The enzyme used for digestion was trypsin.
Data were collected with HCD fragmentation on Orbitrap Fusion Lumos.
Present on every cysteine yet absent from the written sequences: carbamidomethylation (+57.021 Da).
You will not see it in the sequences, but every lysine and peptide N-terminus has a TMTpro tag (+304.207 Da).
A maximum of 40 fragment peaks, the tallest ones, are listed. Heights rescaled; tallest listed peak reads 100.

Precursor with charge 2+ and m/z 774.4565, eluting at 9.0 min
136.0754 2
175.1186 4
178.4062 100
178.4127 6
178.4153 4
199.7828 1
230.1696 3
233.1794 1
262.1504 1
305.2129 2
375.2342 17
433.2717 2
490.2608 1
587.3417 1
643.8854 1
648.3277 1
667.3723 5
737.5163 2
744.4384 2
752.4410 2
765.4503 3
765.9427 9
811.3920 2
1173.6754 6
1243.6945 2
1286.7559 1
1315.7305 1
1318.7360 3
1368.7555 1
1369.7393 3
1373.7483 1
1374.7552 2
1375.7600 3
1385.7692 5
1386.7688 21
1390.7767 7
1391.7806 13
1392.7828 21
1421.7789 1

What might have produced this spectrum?
KYGTDLSR (prob. 99%)

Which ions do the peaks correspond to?
y1 at 175.1186; y2 at 262.1504; y3 at 375.2342; y4 at 490.2608; y6 at 648.3277; y7 at 811.3920; b1 at 737.5163; b5 at 1173.6754; b5(2+) at 587.3417; b6 at 1286.7559; b6(2+) at 643.8854; parent-H2O(2+) at 765.4503; parent-NH3(2+) at 765.9427; immonium Y at 136.0754; tag ion at 305.2129